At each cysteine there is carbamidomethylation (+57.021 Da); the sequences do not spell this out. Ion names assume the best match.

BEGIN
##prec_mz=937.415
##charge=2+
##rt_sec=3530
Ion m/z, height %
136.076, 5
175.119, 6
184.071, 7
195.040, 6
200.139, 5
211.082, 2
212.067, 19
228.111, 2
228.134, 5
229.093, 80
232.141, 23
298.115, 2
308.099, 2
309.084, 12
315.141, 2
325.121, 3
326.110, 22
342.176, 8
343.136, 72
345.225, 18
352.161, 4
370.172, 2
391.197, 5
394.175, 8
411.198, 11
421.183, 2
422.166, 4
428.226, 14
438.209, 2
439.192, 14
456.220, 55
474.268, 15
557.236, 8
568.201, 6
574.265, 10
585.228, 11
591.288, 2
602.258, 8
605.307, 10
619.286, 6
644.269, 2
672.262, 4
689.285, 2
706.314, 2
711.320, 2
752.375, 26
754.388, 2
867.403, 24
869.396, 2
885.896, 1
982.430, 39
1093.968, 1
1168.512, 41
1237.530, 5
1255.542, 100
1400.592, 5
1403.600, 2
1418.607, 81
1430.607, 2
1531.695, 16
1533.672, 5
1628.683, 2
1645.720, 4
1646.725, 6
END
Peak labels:
* 175.119 = y1+ +R
* 232.141 = y2+ +G
* 345.225 = y3+ +L
* 474.268 = y4+ +E
* 605.307 = y5+ +M
* 752.375 = y6+ +F
* 867.403 = y7+ +D
* 982.430 = y8+ +D
* 1168.512 = y9+ +W
* 1255.542 = y10+ +S
* 1418.607 = y11+ +Y
* 1531.695 = y12+ +L
* 1645.720 = y13+ +N
* 229.093 = b2+ +NN
* 343.136 = b3+ +N
* 456.220 = b4+ +L
* 619.286 = b5+ +Y
* 706.314 = b6+ +S
* 1237.530 = y10-H2O+
* 1400.592 = y11-H2O+
* 211.082 = b2-H2O+
* 212.067 = b2-NH3+
* 326.110 = b3-NH3+
* 438.209 = b4-H2O+
* 439.192 = b4-NH3+
* 602.258 = b5-NH3+
* 689.285 = b6-NH3+
* 315.141 = a3+
* 428.226 = a4+
* 591.288 = a5+
* 200.139 = internal NL-CO
* 228.134 = internal NL
* 342.176 = internal NNL
* 391.197 = internal NLY
* 136.076 = immonium Y
* 1646.725 = y13+ iso1
Top candidate: NNNLYSWDDFMELGR
How sure: very high
Lower-ranked matches: n/a
PTMs: none
Molecular formula: C82H116N22O27S
Backbone bonds with an ion: 13 of 14
Protein's organism: Homo sapiens
Precursor neutral mass: 1872.815 Da
Residues whose order the peaks leave open: none

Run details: Source species: Homo sapiens. Protein cleavage by trypsin. Peptides were fragmented with HCD.